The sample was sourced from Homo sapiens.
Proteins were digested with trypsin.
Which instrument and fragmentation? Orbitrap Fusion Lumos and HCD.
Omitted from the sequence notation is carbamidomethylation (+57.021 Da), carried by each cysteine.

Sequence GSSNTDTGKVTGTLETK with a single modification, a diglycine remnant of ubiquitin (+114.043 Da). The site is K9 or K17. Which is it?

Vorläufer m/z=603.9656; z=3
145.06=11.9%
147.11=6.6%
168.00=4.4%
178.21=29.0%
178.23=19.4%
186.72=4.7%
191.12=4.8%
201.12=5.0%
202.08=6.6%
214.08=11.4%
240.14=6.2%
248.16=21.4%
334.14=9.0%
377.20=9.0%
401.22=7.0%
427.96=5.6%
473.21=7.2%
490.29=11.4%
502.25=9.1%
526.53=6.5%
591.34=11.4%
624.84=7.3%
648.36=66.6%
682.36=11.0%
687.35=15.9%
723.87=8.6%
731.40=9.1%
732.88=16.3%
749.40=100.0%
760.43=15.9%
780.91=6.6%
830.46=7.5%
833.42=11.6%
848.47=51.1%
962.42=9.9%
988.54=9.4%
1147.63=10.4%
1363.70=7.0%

There is a fit between y6 at 648.36, y7 at 749.40 and y8 at 848.47 and K9, and none between y6 at 648.36, y7 at 749.40 and y8 at 848.47 and K17. K9 is the site: GSSNTDTGK[GG]VTGTLETK.

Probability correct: 0.99
Fragment matches:
  749.40 y7
  648.36 y6
  848.47 y8
  248.16 y2
  732.88 y13(2+)
  145.06 b2
  833.42 y15(2+)
  490.29 y4
  591.34 y5
  214.08 b3-H2O
  682.36 y12(2+)
  1147.63 y10
  962.42 b9
  731.40 y7-H2O
  377.20 y3
  723.87 y13-H2O(2+)
  830.46 y8-H2O
  624.84 y11(2+)
  1363.70 y12
  202.08 int SN
  780.91 y14-H2O(2+)
  147.11 y1
  201.12 int VT